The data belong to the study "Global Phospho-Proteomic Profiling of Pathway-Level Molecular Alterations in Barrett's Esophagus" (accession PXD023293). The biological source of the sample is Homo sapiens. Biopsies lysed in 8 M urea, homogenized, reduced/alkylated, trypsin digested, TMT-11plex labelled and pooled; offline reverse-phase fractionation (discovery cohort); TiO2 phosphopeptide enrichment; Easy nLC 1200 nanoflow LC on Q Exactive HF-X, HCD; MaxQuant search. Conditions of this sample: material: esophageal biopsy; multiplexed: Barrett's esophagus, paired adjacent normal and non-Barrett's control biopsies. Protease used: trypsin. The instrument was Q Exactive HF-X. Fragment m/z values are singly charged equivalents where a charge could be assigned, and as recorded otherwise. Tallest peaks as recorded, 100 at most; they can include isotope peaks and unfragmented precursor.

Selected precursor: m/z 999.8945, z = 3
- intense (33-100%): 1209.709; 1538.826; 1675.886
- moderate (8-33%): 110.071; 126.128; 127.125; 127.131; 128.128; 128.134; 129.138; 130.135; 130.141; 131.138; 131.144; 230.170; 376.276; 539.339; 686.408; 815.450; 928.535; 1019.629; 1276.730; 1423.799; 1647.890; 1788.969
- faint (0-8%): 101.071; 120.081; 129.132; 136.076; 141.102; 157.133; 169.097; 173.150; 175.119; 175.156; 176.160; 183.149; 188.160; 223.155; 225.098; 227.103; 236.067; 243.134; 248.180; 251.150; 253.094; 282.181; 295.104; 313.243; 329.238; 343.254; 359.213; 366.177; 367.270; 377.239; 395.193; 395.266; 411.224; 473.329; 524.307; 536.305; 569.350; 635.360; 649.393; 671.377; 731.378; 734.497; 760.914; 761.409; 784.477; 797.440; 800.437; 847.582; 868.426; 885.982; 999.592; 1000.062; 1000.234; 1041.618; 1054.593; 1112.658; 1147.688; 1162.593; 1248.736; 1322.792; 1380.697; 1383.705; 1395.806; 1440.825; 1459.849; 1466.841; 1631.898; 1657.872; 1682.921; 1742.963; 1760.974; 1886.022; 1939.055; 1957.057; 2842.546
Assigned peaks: 1538.826 b(9), 1675.886 b(10), 1209.709 y(8), 1647.890 a(10), 1019.629 b(5), 110.071 immonium H, 230.170 tag ion, 128.134 reporter, 130.141 reporter, 127.125 reporter, 126.128 reporter, 686.408 y(3), 128.128 reporter, 1276.730 b(7), 127.131 reporter, 376.276 y(1), 130.135 reporter, 815.450 y(4), 131.144 reporter, 129.138 reporter, 131.138 reporter, 539.339 y(2), 1788.969 b(11), 928.535 y(5), 1423.799 b(8), 282.181 int(LPA), 1760.974 a(11), 1657.872 b(10)-H2O, 1041.618 y(6), 169.097 int(PA), 734.497 b(2), 1248.736 a(7), 1147.688 b(6), 223.155 int(HL-CO), 120.081 immonium F, 1957.057 b(13), 251.150 int(HL), 136.076 immonium Y, 760.914 b(9)-H2O++, 847.582 b(3), 761.409 b(9)-H2O++ 13C, 524.307 int(PALLE), 129.132 reporter, 1395.806 a(8), 1112.658 y(7), 395.266 int(LPAL), 1322.792 y(9), 1886.022 b(12), 253.094 int(DH), 141.102 int(PA-CO), 671.377 int(PALLEF), 225.098 int(DH-CO), 1459.849 y(10), 797.440 y(4)-H2O, 377.239 b(1), 366.177 int(DHL), 101.071 immonium Q, 1939.055 b(13)-H2O, 885.982 b(11)-H2O++, 243.134 int(LE)
Interpretation: (tmt)-FK(tmt)IGDQEFDHLPALLEFYK(tmt)
ID confidence: 99%
Modifications: a TMT 6/10/11-plex tag on the N-terminus, a TMT 6/10/11-plex tag on K2 and a TMT 6/10/11-plex tag on K19; Precursor mass error: -0.1 ppm; Explained intensity: 91%; Backbone bonds with an ion: 17 of 18; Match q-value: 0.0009; Source protein: Crk-like protein (CRKL, P46109); Taxon: Homo sapiens; Measured neutral mass: 2996.662 Da; Order not shown by the fragments: G4-D5